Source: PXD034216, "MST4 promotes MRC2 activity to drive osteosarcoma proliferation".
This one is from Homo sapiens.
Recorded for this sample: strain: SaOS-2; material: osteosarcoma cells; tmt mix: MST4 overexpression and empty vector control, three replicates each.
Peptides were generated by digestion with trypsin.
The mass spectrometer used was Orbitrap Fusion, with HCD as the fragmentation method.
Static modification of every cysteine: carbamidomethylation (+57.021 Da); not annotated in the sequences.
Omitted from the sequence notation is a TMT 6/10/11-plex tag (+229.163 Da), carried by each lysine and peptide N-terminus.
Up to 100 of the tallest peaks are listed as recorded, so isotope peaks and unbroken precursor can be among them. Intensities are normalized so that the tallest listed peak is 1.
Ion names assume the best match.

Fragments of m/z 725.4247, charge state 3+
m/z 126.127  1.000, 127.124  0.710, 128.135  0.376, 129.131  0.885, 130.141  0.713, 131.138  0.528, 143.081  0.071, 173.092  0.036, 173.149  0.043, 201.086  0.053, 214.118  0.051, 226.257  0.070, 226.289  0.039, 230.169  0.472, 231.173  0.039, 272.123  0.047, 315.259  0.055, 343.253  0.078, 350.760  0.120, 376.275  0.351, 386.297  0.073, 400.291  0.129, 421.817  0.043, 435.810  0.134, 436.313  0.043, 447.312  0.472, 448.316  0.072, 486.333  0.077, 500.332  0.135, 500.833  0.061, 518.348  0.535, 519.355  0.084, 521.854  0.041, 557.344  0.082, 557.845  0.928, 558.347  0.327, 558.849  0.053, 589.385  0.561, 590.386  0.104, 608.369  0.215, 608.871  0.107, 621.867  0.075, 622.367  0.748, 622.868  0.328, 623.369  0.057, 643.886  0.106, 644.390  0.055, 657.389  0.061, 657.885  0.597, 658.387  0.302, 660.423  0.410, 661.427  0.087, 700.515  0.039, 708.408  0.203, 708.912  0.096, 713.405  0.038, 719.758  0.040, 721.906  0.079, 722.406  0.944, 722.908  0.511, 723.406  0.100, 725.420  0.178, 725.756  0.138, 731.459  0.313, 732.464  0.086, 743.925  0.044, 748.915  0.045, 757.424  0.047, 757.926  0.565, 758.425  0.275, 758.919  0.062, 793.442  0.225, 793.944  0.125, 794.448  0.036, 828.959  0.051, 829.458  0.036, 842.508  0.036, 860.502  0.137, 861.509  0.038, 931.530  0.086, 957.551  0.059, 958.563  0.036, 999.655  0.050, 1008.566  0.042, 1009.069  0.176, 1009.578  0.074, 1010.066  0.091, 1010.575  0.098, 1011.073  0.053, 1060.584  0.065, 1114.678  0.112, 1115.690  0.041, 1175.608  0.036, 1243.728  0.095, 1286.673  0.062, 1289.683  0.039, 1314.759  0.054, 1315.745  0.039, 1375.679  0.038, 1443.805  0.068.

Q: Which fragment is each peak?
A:
reporter: 126.127
b9^2+: 722.406
b6^2+: 557.845
reporter: 129.131
b7^2+: 622.367
reporter: 130.141
reporter: 127.124
b8^2+: 657.885
b10^2+: 757.926
y4: 589.385
y3: 518.348
reporter: 131.138
b9^2+ isotope: 722.908
intact tag: 230.169
y2: 447.312
y5: 660.423
reporter: 128.135
y1: 376.275
b7^2+ isotope: 622.868
b6^2+ isotope: 558.347
y6: 731.459
b8^2+ isotope: 658.387
b10^2+ isotope: 758.425
b11^2+: 793.442
precursor^3+: 725.420
precursor^3+ isotope: 725.756
y7: 860.502
b5^2+: 500.332
b4^2+: 435.810
b3^2+: 400.291
b11^2+ isotope: 793.944
b2^2+: 350.760
b6: 1114.678
y4 isotope: 590.386
b9^2+ 2nd isotope: 723.406
b7: 1243.728
y5 isotope: 661.427
y8: 931.530
y6 isotope: 732.464
y3 isotope: 519.355
b1: 343.253
y2 isotope: 448.316
internal AA: 143.081
b9: 1443.805
y9: 1060.584
b10^2+ 2nd isotope: 758.919
b5^2+ isotope: 500.833
b7^2+ 2nd isotope: 623.369
a1: 315.259
b8: 1314.759
b6^2+ 2nd isotope: 558.849
internal AE: 201.086
internal AAA: 214.118
b12^2+: 828.959
b5: 999.655
internal AEA: 272.123
b10-18^2+: 748.915
b4^2+ isotope: 436.313
b6 isotope: 1115.690
b2: 700.515
intact tag isotope: 231.173
y7 isotope: 861.509
b9-18^2+: 713.405
y12: 1375.679
b11^2+ 2nd isotope: 794.448
internal AE-28: 173.092
b12^2+ isotope: 829.458
y10: 1175.608

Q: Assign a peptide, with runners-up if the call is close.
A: IKVAEDEAEAAAAAK
P(correct): 0.99

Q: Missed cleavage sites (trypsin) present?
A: 1: after K2.

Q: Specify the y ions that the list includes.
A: y1, y2, y3, y4, y5, y6, y7, y8, y9, y10 and y12.